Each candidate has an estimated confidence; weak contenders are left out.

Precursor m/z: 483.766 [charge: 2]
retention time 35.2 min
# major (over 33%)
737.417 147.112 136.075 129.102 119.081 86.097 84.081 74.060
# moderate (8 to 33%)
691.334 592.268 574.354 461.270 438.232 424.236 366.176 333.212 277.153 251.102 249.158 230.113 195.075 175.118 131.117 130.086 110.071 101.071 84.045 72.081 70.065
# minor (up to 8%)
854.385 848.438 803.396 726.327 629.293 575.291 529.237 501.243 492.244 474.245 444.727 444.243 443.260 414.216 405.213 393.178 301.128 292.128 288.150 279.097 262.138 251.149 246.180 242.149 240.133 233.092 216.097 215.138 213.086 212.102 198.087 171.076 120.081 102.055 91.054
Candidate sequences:
1. TQYLQSVK (confidence 0.99)
Elemental formula: C43H71N11O14
Calculated mass: 965.5182 Da
Explained intensity: 70%
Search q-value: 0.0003
Order not shown by the fragments: T1-Q2
Peak assignments:
- y1, 147.112
- y2, 246.180
- y3, 333.212
- y4, 461.270
- y5, 574.354
- y6, 737.417
- b2, 230.113
- b3, 393.178
- y1-H2O, 129.102
- y1-NH3, 130.086
- y4-H2O, 443.260
- y4-NH3, 444.243
- y7-H2O²⁺, 424.236
- b2-H2O, 212.102
- b2-NH3, 213.086
- b7-NH3, 803.396
- a1, 74.060
- QS-H2O internal, 198.087
- QS internal, 216.097
- LQ internal, 242.149
- YL-CO internal, 249.158
- YL internal, 277.153
- QY internal, 292.128
- QYL internal, 405.213
- YLQS internal, 492.244
- V immonium, 72.081
- Q-NH3 immonium, 84.045
- K-NH3 immonium, 84.081
- L/I immonium, 86.097
- Q immonium, 101.071
- Y immonium, 136.075

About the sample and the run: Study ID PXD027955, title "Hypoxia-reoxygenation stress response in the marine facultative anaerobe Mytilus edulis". The material is from Mytilus edulis. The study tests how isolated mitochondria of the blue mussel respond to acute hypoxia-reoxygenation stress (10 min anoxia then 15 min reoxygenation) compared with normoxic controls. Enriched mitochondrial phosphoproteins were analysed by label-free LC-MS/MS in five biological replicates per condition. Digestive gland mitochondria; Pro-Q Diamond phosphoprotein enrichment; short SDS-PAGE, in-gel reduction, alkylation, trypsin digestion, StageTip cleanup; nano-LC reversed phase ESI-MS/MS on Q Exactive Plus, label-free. Sample conditions: material: digestive gland mitochondria; extract: phosphoprotein enrichment; treatment: hypoxia-reoxygenation (10 min anoxia, 15 min reoxygenation). Digestion: trypsin.